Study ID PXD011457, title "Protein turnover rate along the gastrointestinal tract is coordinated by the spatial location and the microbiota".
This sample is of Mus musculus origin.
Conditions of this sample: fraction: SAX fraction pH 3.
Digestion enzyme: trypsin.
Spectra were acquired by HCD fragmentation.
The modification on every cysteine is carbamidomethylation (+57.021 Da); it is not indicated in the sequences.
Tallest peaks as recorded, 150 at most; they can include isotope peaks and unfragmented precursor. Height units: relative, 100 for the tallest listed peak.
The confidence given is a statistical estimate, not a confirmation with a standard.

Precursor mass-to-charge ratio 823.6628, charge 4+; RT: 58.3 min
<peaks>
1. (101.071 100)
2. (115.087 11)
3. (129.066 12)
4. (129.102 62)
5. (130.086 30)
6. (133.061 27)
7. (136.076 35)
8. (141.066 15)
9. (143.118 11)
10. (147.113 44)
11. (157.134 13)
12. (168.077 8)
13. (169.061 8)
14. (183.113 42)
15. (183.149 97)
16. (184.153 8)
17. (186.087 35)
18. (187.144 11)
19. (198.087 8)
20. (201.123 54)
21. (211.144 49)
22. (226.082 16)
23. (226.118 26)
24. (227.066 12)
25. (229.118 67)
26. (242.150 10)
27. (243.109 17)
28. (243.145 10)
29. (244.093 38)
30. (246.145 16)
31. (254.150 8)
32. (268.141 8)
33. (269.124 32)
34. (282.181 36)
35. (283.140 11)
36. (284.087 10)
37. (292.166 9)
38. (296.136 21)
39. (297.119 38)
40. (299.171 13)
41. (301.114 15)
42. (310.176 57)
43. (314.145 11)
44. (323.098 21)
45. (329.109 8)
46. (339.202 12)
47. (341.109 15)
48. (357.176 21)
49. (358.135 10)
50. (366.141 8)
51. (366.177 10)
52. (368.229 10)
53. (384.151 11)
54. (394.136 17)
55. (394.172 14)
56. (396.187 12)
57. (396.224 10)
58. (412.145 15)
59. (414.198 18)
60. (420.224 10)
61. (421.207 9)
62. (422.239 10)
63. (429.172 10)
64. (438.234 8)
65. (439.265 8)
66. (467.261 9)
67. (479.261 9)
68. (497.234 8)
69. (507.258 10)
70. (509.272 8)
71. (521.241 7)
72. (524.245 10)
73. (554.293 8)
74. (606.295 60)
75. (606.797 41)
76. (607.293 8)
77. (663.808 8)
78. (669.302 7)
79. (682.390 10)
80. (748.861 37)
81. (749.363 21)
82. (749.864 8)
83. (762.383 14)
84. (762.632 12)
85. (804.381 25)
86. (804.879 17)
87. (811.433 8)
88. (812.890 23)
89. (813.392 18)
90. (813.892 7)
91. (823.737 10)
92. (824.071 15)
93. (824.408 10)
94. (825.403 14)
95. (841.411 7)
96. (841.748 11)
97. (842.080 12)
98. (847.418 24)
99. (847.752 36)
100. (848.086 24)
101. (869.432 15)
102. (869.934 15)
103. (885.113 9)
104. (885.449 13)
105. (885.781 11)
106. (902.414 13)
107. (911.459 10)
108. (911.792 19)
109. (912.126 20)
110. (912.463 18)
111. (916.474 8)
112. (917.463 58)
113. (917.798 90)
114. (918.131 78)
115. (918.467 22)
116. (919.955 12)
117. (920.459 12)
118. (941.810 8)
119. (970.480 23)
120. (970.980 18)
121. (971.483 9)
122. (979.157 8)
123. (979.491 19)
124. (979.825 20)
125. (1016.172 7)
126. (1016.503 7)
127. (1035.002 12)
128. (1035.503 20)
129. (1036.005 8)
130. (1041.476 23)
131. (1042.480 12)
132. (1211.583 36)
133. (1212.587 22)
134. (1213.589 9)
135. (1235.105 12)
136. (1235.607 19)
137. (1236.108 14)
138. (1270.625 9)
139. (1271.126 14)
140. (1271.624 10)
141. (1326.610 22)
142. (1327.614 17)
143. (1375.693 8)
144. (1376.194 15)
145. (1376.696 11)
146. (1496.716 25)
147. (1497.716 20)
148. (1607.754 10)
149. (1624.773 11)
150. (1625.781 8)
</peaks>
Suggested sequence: LDQGGAPLAGTNKETTIQGLDGLSERCAQYK
Assignment confidence: 99%
PTMs: only the fixed ones | Intensity explained: 75% | Cleavages seen: 22 of 30 | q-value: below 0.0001 | Source protein: Fructose-bisphosphate aldolase B (Aldob, Q91Y97) | Species: Mus musculus | Order not shown by the fragments: L1-D2, G5-A6, G10-K13, G19-L20, G22-L23, S24-E25
Assignments: 101.071 (Q immonium), 129.066 (int GA), 129.102 (y(1)-18), 130.086 (y(1)-17), 136.076 (Y immonium), 147.113 (y(1)), 183.149 (int PL-28), 184.153 (int PL-28 13C), 186.087 (int QG), 201.123 (a(2)), 211.144 (int PL), 226.118 (int GAP), 229.118 (b(2)), 242.150 (int IQ), 243.109 (int QGG), 243.145 (int NK), 244.093 (int DQ), 282.181 (int APL), 283.140 (int GGAP), 292.166 (y(2)-18), 299.171 (int IQG), 301.114 (int DQG), 310.176 (y(2)), 314.145 (int QGGA), 339.202 (int GAPL), 357.176 (b(3)), 358.135 (int DQGG), 396.187 (b(4)-18), 414.198 (b(4)), 420.224 (y(3)-18), 421.207 (y(3)-17), 438.234 (y(3)), 509.272 (y(4)), 521.241 (y(8)^2), 524.245 (b(6)-18), 554.293 (int PLAGTN), 606.295 (y(10)^2), 606.797 (y(10)^2 13C), 607.293 (y(10)^2 13C2), 663.808 (y(11)^2), 669.302 (y(5)), 748.861 (y(13)^2), 749.363 (y(13)^2 13C), 749.864 (y(13)^2 13C2), 804.381 (y(14)-17^2), 804.879 (y(14)-17^2 13C), 812.890 (y(14)^2), 813.392 (y(14)^2 13C), 813.892 (y(14)^2 13C2), 825.403 (y(6)), 847.418 (y(23)^3), 847.752 (y(23)^3 13C), 848.086 (y(23)^3 13C2), 869.432 (y(15)^2), 869.934 (y(15)^2 13C), 885.113 (y(24)^3), 885.449 (y(24)^3 13C), 885.781 (y(24)^3 13C2), 917.463 (y(25)^3), 917.798 (y(25)^3 13C), 918.131 (y(25)^3 13C2), 918.467 (y(25)^3 13C3), 919.955 (y(16)^2), 920.459 (y(16)^2 13C), 970.480 (y(17)^2), 970.980 (y(17)^2 13C), 971.483 (y(17)^2 13C2), 979.157 (y(28)^3), 979.491 (y(28)^3 13C), 979.825 (y(28)^3 13C2), 1035.002 (y(18)^2), 1035.503 (y(18)^2 13C), 1036.005 (y(18)^2 13C2), 1041.476 (y(8)), 1042.480 (y(8) 13C), 1211.583 (y(10)), 1212.587 (y(10) 13C), 1213.589 (y(10) 13C2), 1235.105 (y(22)^2), 1235.607 (y(22)^2 13C), 1236.108 (y(22)^2 13C2), 1270.625 (y(23)^2), 1271.126 (y(23)^2 13C), 1271.624 (y(23)^2 13C2), 1326.610 (y(11)), 1327.614 (y(11) 13C), 1375.693 (y(25)^2), 1376.194 (y(25)^2 13C), 1376.696 (y(25)^2 13C2), 1496.716 (y(13)), 1497.716 (y(13) 13C), 1607.754 (y(14)-17), 1624.773 (y(14)), 1625.781 (y(14) 13C)